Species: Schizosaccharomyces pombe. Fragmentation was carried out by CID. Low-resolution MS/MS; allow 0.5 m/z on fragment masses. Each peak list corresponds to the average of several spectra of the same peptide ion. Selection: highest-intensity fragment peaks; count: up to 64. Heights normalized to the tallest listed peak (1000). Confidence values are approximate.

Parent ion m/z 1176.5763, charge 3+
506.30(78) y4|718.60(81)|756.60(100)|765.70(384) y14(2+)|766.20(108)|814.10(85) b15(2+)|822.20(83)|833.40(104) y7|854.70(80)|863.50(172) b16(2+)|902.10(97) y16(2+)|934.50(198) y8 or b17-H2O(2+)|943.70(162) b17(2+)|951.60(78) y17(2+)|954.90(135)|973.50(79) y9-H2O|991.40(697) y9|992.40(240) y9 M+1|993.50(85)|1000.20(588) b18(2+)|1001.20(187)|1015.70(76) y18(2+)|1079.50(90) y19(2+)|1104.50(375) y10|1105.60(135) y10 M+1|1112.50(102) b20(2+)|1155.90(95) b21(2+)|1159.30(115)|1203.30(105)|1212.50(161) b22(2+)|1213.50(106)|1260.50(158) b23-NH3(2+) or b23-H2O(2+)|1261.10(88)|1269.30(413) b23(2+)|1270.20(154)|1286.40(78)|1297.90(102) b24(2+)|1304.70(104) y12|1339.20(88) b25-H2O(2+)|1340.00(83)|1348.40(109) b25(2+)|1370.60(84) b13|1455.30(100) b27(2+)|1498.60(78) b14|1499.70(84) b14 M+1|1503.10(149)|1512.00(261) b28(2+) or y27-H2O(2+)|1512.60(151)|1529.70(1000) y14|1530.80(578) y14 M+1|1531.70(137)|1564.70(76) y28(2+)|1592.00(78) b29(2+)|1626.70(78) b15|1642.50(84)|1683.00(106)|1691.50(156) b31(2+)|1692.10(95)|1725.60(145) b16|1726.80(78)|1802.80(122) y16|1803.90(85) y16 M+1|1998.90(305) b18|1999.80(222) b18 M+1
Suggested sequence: AITDSGFEHPSEVQQVC(+57.02)IPQSILGTDVLC(+57.02)QAK, 99%
Modified residues: carbamidomethylation on C17 and carbamidomethylation on C29 | Molecular formula: C151H243N41O52S2 | Cleavages seen: 17 of 31 | Residues the ladder does not order: A1-D4, S5-V13, P19-Q20, D26-V27, Q30-A31